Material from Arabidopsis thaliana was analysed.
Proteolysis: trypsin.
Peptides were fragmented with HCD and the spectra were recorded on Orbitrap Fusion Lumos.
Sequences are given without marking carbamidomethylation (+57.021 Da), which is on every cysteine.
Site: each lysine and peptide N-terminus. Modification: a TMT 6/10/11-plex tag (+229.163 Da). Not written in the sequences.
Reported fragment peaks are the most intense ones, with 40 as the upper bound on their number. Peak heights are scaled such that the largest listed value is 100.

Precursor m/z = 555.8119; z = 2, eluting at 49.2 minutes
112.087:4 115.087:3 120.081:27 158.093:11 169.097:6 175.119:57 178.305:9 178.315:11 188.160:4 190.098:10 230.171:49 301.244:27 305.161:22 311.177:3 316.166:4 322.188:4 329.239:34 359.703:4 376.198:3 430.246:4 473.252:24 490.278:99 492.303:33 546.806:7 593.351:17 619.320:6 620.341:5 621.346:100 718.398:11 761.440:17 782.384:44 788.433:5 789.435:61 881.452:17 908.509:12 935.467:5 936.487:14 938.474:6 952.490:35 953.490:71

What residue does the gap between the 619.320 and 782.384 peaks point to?
gap=163.064; residue=tyrosine (Y); residue mass=163.063

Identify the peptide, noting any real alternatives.
VYEPAFR
Assignment confidence: 0.99

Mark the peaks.
112.087,imm. R-NH3
120.081,imm. F
158.093,y1-NH3
169.097,internal-PA
175.119,y1
230.171,tag ion
301.244,a1
305.161,y2-NH3
316.166,internal-PAF
322.188,y2
329.239,b1
376.198,y3-NH3
473.252,y4-NH3
490.278,y4
492.303,b2
546.806,prec-H2O++
593.351,a3
619.320,y5
621.346,b3
718.398,b4
761.440,a5
782.384,y6
789.435,b5

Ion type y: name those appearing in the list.
y1, y2, y4, y5 and y6.

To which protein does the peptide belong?
31 kDa ribonucleoprotein, chloroplastic (CP31A, Q04836), residues 239 to 245 (other genes whose proteins hold it: 2).

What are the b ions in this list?
b1, b2, b3, b4 and b5.